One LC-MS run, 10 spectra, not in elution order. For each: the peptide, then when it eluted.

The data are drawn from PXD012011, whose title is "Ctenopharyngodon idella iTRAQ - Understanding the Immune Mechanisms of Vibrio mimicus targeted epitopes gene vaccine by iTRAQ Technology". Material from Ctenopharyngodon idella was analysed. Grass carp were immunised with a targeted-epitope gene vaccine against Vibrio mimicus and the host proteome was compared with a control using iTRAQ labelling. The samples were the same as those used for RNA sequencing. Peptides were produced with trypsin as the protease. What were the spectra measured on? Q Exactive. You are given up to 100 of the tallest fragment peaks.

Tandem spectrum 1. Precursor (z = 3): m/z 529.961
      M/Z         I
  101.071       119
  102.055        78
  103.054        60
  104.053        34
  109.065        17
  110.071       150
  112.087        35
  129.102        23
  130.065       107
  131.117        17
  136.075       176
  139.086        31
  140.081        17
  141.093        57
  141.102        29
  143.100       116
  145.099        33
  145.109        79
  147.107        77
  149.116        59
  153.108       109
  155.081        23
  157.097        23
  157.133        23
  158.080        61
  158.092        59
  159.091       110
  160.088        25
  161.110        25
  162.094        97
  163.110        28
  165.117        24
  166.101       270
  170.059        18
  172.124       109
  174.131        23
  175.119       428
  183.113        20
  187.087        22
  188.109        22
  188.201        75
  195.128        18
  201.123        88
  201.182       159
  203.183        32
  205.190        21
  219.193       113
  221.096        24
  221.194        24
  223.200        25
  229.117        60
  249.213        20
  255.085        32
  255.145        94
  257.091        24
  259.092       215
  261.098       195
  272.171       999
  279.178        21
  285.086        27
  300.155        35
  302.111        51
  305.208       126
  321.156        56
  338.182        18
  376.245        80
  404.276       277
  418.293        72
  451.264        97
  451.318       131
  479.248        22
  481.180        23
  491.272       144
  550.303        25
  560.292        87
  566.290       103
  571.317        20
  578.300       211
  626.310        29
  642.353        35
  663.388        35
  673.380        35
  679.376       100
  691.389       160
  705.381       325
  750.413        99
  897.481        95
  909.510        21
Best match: (+304.21)-AN(+0.98)SLFALDLYR
How sure: almost certain, 99%
Peak identities:
imm(R-NH3): 112.09
imm(Y): 136.08
y1-NH3: 158.09
y1: 175.12
ALD internal: 300.16
y2-NH3: 321.16
y2: 338.18
b1: 376.25
y3: 451.26
b2: 491.27
b3-H2O: 560.29
y4: 566.29
b3: 578.30
b4-H2O: 673.38
y5: 679.38
b4: 691.39
y6: 750.41
y7: 897.48
Recorded at 56.0 min

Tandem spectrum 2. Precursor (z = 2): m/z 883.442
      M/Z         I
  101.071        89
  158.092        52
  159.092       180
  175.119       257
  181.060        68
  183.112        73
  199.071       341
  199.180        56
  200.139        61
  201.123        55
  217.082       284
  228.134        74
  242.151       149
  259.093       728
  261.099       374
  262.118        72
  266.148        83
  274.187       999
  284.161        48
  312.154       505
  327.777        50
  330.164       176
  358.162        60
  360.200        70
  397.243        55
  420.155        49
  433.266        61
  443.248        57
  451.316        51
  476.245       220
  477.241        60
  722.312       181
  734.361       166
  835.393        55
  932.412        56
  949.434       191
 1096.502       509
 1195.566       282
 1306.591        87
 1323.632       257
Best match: ESLIQVFNLMDSDVR
How sure: almost certain, 99%
Peak identities:
imm(Q): 101.07
y1-NH3: 158.09
y1: 175.12
SL-H2O internal: 183.11
b2-H2O: 199.07
QV-CO internal: 200.14
SL internal: 201.12
b2: 217.08
QV internal: 228.13
IQ internal: 242.15
FN internal: 262.12
y2: 274.19
b3-H2O: 312.15
b3: 330.16
b4: 443.25
y4: 476.25
y6: 722.31
y7: 835.39
y8-NH3: 932.41
y8: 949.43
y9: 1096.50
y10: 1195.57
y11-NH3: 1306.59
y11: 1323.63
Recorded at 57.2 min

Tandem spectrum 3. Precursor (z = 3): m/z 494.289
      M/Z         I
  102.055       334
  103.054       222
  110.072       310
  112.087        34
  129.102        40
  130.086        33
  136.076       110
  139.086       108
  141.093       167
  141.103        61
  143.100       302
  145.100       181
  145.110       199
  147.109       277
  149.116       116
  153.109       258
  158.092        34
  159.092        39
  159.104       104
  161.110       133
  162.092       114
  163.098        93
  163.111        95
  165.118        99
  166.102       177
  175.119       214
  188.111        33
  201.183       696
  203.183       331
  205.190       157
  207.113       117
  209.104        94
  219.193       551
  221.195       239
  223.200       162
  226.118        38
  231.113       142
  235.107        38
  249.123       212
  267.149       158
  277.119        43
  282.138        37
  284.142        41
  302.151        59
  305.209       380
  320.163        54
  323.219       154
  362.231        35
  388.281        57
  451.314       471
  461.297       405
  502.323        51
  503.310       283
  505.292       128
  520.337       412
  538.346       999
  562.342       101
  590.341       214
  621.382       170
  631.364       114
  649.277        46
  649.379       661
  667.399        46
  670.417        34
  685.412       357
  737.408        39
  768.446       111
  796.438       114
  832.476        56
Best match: SK(+304.21)EFFSK(+304.21)
How sure: almost certain, 99%
Peak identities:
imm(E): 102.06
tag ion: 305.21
y1: 451.31
b2-H2O: 502.32
b2-NH3: 503.31
b2: 520.34
y2: 538.35
a3: 621.38
b3-H2O: 631.36
b3: 649.38
y3-H2O: 667.40
y3: 685.41
a4: 768.45
b4: 796.44
y4: 832.48
Recorded at 13.9 min

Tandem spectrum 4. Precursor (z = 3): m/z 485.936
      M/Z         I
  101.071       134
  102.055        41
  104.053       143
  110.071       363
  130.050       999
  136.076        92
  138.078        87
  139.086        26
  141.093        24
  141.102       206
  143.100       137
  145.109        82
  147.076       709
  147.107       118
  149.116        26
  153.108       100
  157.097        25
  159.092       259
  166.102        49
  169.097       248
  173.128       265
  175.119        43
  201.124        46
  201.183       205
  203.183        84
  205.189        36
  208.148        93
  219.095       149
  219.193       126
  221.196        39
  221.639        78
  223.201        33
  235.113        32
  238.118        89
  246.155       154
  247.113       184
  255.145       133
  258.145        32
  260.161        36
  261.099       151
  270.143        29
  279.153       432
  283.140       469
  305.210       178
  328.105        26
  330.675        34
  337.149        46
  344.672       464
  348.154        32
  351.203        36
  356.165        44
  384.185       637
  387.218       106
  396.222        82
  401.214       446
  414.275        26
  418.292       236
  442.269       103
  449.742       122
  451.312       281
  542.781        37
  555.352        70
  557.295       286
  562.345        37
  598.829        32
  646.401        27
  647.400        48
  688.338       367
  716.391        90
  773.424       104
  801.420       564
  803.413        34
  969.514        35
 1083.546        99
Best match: (+304.21)-HDMLPANLLQ
How sure: almost certain, 99%
Peak identities:
imm(Q): 101.07
imm(M): 104.05
imm(H): 110.07
y1-NH3: 130.05
PA-CO internal: 141.10
y1: 147.08
PA internal: 169.10
b1 2+: 221.64
y2: 260.16
b2-H2O 2+: 270.14
b2 2+: 279.15
PAN internal: 283.14
tag ion: 305.21
b3 2+: 344.67
LPAN internal: 396.22
b4 2+: 401.21
a1: 414.28
b1: 442.27
b5 2+: 449.74
b2: 557.30
b8 2+: 598.83
b3: 688.34
a4: 773.42
b4: 801.42
b6: 969.51
b7: 1083.55
Recorded at 42.4 min

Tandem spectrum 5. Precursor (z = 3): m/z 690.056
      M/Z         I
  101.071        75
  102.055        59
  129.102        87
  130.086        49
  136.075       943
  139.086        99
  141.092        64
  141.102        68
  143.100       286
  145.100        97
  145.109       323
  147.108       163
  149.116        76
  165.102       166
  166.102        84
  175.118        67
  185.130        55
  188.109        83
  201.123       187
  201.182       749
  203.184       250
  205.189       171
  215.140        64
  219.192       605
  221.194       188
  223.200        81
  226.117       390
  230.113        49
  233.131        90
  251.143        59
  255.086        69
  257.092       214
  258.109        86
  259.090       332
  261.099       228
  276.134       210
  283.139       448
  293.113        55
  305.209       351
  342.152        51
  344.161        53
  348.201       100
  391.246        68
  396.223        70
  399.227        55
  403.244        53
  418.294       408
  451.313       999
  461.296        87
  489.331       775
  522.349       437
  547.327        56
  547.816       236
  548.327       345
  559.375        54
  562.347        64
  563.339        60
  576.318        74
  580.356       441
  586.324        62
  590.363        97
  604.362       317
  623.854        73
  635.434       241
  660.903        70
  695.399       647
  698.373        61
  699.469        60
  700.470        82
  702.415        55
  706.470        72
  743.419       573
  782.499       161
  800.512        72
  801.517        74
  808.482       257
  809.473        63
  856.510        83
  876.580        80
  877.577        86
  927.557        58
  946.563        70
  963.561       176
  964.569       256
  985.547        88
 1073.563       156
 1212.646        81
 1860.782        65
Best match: FK(+304.21)DIFQEIYEK(+304.21)
How sure: almost certain, 99%
Peak identities:
imm(Q): 101.07
imm(E): 102.06
imm(Y): 136.08
tag ion: 305.21
b3 2+: 348.20
y1: 451.31
y2-H2O: 562.35
y2: 580.36
b3: 695.40
y3: 743.42
b4: 808.48
y4: 856.51
y5: 985.55
b7: 1212.65
Recorded at 51.7 min

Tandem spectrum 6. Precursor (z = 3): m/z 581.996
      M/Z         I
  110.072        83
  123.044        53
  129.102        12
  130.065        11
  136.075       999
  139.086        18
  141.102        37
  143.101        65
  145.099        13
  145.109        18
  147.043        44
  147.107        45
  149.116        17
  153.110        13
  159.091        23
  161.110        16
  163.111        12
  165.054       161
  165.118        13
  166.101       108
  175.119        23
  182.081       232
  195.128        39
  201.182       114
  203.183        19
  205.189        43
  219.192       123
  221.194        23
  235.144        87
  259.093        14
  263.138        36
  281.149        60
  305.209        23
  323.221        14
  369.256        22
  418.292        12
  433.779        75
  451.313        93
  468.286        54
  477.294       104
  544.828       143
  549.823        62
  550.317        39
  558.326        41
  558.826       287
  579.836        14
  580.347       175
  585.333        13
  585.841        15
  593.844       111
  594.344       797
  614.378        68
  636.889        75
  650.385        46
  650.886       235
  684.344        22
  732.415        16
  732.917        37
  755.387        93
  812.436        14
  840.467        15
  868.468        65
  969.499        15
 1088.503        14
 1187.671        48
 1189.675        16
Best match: (+304.21)-K(+304.21)ESYAIYVY
How sure: almost certain, 99%
Peak identities:
imm(Y): 136.08
y1: 182.08
y2-H2O: 263.14
y2: 281.15
tag ion: 305.21
b1 2+: 369.26
b2 2+: 433.78
b3-H2O 2+: 468.29
b3 2+: 477.29
b4-H2O 2+: 549.82
b4-NH3 2+: 550.32
b4 2+: 558.83
b5-H2O 2+: 585.33
b5 2+: 594.34
b6 2+: 650.89
b7 2+: 732.42
b5: 1187.67
Recorded at 36.8 min

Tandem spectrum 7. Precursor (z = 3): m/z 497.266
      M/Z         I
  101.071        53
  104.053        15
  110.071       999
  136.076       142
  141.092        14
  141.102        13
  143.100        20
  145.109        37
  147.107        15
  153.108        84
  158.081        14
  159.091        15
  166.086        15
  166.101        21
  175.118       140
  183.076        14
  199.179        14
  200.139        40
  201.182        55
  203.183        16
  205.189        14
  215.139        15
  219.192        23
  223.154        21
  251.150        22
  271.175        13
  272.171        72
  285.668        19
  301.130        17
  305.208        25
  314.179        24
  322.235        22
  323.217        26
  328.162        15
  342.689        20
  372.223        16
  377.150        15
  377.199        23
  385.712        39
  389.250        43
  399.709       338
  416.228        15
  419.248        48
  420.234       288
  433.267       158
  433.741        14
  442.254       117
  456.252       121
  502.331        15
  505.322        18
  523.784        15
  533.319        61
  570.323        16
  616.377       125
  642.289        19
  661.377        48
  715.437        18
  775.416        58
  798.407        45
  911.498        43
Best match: (+304.21)-QHGGNLYHLF
How sure: almost certain, 99%
Peak identities:
imm(Q): 101.07
imm(H): 110.07
imm(Y): 136.08
y1: 166.09
HL-CO internal: 223.15
HL internal: 251.15
b2 2+: 285.67
YH internal: 301.13
b3 2+: 314.18
b4 2+: 342.69
b5 2+: 399.71
y3: 416.23
b1: 433.27
b6 2+: 456.25
b2: 570.32
b5: 798.41
b6: 911.50
Recorded at 32.9 min

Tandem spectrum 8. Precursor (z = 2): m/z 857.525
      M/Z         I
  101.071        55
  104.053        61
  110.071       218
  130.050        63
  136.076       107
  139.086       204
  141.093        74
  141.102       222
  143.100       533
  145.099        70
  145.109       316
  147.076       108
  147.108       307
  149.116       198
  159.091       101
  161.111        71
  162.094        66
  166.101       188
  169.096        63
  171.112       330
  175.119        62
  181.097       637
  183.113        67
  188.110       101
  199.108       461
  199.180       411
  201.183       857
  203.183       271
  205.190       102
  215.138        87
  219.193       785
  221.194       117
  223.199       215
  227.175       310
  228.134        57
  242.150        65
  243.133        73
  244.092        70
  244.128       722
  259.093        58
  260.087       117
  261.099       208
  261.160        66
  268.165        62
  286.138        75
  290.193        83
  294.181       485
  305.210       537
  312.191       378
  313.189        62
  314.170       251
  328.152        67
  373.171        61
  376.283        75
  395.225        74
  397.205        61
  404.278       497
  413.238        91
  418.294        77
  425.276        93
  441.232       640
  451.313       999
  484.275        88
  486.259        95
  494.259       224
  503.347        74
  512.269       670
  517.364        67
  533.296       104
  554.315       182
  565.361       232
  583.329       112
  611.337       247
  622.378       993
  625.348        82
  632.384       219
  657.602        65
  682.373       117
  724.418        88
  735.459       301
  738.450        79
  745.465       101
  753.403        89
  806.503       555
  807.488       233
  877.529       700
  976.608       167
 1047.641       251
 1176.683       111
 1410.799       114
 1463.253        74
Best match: ILPTLEAVAALGNK(+304.21)
How sure: almost certain, 99%
Peak identities:
a2: 199.18
b2: 227.18
AVA internal: 242.15
LPT-H2O internal: 294.18
tag ion: 305.21
LPT internal: 312.19
LEA internal: 314.17
LEAV internal: 413.24
b4: 425.28
PTLE internal: 441.23
y1: 451.31
PTLEA internal: 512.27
y2: 565.36
PTLEAV internal: 611.34
y3: 622.38
y4: 735.46
b7: 738.45
y5: 806.50
y6: 877.53
y7: 976.61
y8: 1047.64
y9: 1176.68
Recorded at 55.1 min

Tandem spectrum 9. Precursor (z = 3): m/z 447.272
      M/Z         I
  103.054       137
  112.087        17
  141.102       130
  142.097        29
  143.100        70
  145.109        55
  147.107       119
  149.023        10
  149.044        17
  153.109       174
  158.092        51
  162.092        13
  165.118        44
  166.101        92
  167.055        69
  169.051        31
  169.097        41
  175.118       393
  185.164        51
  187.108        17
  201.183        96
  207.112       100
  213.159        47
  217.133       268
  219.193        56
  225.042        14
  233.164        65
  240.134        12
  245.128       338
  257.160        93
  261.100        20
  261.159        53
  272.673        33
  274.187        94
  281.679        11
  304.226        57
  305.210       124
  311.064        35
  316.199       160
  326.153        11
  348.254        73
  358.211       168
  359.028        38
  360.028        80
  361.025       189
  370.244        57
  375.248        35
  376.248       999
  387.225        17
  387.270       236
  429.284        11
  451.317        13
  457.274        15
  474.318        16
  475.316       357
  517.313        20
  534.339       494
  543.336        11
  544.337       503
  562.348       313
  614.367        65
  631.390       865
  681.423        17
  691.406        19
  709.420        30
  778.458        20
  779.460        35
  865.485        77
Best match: (+304.21)-AVSFPFLVR
How sure: almost certain, 99%
Peak identities:
imm(R-NH3): 112.09
y1-NH3: 158.09
VS-H2O internal: 169.10
y1: 175.12
LV-CO internal: 185.16
VS internal: 187.11
LV internal: 213.16
FP-CO internal: 217.13
FL-CO internal: 233.16
FP internal: 245.13
y2-NH3: 257.16
FL internal: 261.16
y2: 274.19
tag ion: 305.21
y5 2+: 316.20
a1: 348.25
PFL internal: 358.21
y3-NH3: 370.24
b1: 376.25
y3: 387.27
b2: 475.32
y4-NH3: 517.31
y4: 534.34
b3-H2O: 544.34
b3: 562.35
y5-NH3: 614.37
y5: 631.39
a4: 681.42
b4-H2O: 691.41
b4: 709.42
y6: 778.46
y7: 865.49
Recorded at 55.2 min

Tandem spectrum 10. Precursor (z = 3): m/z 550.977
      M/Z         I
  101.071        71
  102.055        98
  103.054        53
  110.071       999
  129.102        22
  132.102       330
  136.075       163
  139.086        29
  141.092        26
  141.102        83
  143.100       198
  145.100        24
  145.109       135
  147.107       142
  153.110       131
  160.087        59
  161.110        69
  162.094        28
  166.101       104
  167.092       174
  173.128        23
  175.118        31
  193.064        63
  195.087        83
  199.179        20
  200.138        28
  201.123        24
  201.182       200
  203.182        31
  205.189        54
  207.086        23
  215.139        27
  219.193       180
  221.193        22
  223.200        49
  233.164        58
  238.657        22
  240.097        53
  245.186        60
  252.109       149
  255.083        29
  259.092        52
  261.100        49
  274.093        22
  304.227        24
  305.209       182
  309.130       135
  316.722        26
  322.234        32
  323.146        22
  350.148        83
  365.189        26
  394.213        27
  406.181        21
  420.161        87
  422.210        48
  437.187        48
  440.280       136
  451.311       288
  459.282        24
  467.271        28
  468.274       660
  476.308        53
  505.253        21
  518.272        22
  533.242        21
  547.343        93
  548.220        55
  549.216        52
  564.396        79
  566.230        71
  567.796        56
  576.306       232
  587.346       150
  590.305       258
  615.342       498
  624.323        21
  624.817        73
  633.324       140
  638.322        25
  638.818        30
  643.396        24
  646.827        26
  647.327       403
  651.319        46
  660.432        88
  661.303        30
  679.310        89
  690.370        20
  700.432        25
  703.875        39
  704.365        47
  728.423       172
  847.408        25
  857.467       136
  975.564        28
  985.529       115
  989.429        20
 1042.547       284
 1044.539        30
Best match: (+304.21)-YFIEQGHNILL
How sure: almost certain, 99%
Peak identities:
imm(Q): 101.07
imm(E): 102.06
imm(H): 110.07
y1: 132.10
imm(Y): 136.08
GH-CO internal: 167.09
GH internal: 195.09
y2: 245.19
HN internal: 252.11
tag ion: 305.21
GHN internal: 309.13
QGH internal: 323.15
HNI internal: 365.19
GHNI internal: 422.21
QGHN internal: 437.19
a1: 440.28
b1: 468.27
a2: 587.35
b7 2+: 590.31
b2: 615.34
b8-H2O 2+: 638.32
b8-NH3 2+: 638.82
b8 2+: 647.33
a3: 700.43
b9 2+: 703.88
b3: 728.42
b4: 857.47
b5: 985.53
b6: 1042.55
Recorded at 54.7 min